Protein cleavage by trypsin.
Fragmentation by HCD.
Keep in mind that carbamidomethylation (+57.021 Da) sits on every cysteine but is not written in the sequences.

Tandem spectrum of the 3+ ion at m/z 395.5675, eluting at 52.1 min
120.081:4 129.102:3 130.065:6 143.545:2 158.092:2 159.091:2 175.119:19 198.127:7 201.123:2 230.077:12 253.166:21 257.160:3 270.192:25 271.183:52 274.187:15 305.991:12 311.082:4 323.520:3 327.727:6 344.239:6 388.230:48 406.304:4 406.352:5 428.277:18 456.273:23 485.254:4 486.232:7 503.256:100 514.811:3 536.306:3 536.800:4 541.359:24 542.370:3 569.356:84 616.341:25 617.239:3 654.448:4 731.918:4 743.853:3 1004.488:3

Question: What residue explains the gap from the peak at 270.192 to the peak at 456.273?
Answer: A difference of 186.081 is observed; it matches tryptophan (W), residue mass 186.079.

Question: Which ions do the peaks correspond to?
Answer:
175.119: y1
274.187: y2
388.230: y3
503.256: y4
616.341: y5
536.306: y8(2+)
270.192: b2
456.273: b3
569.356: b4
158.092: y1-NH3
257.160: y2-NH3
486.232: y4-NH3
253.166: b2-NH3
428.277: a3
541.359: a4
230.077: DN internal
159.091: imm. W

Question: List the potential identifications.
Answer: LRWLLDNVR, 99%

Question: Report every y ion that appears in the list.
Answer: y1, y2, y3, y4, y5 and y8.

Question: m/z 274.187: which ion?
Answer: m/z 274.187 = y2; the last 2 residues (VR), charge 1+.

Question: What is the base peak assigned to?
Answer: That peak, m/z 503.256, is y4: the last 4 residues (DNVR), charge 1+.